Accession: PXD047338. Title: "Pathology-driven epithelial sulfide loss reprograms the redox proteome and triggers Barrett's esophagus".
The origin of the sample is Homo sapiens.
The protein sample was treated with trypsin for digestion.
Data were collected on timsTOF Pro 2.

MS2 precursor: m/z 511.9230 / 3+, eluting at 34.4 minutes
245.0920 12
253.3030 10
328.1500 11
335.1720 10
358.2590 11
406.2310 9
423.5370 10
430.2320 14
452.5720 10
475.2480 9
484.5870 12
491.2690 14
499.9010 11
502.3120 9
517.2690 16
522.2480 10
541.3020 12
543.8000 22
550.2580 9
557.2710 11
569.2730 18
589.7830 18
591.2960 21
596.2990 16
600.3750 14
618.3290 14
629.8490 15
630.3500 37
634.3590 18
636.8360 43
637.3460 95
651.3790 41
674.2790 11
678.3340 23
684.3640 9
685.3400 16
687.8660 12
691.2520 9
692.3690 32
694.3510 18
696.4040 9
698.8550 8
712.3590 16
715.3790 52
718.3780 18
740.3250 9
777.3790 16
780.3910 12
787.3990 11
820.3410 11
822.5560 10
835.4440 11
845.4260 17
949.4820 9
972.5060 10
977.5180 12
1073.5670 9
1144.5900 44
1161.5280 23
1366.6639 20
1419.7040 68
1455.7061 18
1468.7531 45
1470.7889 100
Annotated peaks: 618.3290: y5, 651.3790: y6-CH4SO, 685.3400: b12-H2O 2+, 715.3790: y6, 972.5060: y8, 1073.5670: y9, 1144.5900: y10
Proposed sequence: M(+15.99)EIATKEPM(+15.99)NPIK
Estimated confidence: highly likely, 90%
Competing matches: n/a
PTMs: oxidation on M1 and oxidation on M9
Theoretical neutral mass: 1532.7579 Da
Explained intensity: 15%
From protein: Inorganic pyrophosphatase 2, mitochondrial (PPA2, Q9H2U2)
Order not shown by the fragments: M1-I3, K6-E7, M9-K13